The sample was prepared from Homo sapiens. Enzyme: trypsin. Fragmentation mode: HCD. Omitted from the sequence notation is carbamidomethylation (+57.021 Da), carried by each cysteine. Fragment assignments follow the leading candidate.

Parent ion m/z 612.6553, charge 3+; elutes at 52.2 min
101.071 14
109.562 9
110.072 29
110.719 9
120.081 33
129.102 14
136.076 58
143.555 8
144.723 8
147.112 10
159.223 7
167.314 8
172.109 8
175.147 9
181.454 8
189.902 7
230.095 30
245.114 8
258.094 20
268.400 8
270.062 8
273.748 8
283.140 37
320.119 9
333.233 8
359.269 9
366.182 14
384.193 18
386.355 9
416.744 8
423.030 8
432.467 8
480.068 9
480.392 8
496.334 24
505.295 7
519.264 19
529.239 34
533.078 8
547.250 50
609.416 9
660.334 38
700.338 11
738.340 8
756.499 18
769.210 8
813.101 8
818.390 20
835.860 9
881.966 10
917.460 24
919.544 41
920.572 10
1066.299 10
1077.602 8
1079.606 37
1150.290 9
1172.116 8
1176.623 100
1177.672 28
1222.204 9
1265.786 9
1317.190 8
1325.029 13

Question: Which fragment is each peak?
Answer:
147.11	y1 +K
359.27	y3 +VL
496.33	y4 +H
609.42	y5 +I
919.54	y7 +YF
1176.62	y9 +PC
283.14	b3 +PGQ
384.19	b4 +T
547.25	b5 +Y
660.33	b6 +I
129.10	y1-H2O
366.18	b4-H2O
529.24	b5-H2O
230.10	int(PC-CO)
258.09	int(PC)
101.07	Imm-Q
110.07	Imm-H
120.08	Imm-F
136.08	Imm-Y

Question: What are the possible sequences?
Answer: PGQTYIPCYFIHVLK
Confidence: 99%

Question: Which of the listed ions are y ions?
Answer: y1, y3, y4, y5, y7 and y9.

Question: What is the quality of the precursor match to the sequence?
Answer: Error 0.0 ppm vs. calculated m/z 612.6553.

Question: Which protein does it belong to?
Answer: Glycine N-methyltransferase (GNMT, Q14749), residues 278 to 292.

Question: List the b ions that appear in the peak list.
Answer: b3, b4, b5 and b6.